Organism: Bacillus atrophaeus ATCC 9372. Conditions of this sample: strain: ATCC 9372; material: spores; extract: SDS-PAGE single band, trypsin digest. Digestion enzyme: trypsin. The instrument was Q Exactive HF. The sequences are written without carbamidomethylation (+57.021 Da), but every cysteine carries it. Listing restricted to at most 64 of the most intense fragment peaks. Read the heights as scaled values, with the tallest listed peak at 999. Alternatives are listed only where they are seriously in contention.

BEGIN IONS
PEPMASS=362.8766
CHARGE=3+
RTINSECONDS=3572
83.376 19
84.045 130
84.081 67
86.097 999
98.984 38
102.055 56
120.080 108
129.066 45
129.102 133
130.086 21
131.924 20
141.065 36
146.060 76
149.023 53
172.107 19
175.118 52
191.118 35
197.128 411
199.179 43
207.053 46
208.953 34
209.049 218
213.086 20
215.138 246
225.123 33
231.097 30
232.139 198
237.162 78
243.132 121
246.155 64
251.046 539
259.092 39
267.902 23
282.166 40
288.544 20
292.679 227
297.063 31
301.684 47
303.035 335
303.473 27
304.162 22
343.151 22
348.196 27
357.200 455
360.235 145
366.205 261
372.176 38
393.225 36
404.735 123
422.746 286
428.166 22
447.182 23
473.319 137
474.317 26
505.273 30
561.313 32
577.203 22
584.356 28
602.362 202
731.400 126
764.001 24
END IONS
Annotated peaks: 84.045 [imm. E-H2O], 84.081 [imm. K-NH3], 86.097 [imm. L/I], 102.055 [a1+], 172.107 [y3-NH3++], 175.118 [y1+], 215.138 [a2+], 225.123 [b2-H2O+], 231.097 [internal EE-CO], 232.139 [y2+], 237.162 [y4++], 243.132 [b2+], 259.092 [internal EE], 282.166 [y7+++], 292.679 [y5-H2O++], 301.684 [y5++], 357.200 [prec-NH3+++], 360.235 [y3+], 366.205 [y6++], 372.176 [internal LEE], 422.746 [y7++], 473.319 [y4+], 602.362 [y5+], 731.400 [y6+]
Top candidate: ELLEELKGR (99%)
Elemental formula: C47H83N13O16 | Calculated mass: 1085.6081 Da | Share of listed intensity explained: 59% | Precursor neutral mass: 1085.608 Da | Residues whose order the peaks leave open: E1-L2